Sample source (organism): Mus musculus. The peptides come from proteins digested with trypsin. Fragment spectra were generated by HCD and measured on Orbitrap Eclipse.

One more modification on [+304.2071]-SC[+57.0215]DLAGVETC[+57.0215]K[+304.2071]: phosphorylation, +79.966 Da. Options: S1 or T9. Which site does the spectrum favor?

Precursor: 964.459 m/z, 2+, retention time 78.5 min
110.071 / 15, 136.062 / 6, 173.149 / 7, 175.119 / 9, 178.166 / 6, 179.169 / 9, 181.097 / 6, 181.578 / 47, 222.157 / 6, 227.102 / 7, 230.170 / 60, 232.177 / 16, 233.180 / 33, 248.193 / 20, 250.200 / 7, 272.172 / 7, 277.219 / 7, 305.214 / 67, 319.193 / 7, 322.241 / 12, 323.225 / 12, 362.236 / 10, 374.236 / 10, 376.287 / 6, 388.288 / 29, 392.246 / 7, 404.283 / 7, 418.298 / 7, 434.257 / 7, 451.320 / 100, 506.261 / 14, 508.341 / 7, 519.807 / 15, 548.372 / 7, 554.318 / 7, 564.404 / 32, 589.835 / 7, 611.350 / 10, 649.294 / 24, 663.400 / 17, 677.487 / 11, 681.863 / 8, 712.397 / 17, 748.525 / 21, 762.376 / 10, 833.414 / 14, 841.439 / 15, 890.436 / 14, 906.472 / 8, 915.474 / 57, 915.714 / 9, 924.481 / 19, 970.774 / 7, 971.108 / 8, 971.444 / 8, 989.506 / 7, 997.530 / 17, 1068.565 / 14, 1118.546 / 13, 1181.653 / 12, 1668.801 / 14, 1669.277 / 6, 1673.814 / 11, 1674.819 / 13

A modification at S1 accounts for y3 at 712.397, y4 at 841.439 and y6 at 997.530, whereas one at T9 does not. The modification lies on S1, hence [+304.2071]-S[+79.9663]C[+57.0215]DLAGVETC[+57.0215]K[+304.2071].

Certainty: confident
Assigned peaks:
* 305.21 = intact tag
* 451.32 = y1
* 611.35 = y2
* 649.29 = b3-H3PO4
* 712.40 = y3
* 762.38 = b4-H3PO4
* 833.41 = b5-H3PO4
* 841.44 = y4
* 890.44 = b6-H3PO4
* 915.47 = precursor-H3PO4²⁺
* 989.51 = b7-H3PO4
* 997.53 = y6
* 1068.57 = y7
* 1118.55 = b8-H3PO4
* 1181.65 = y8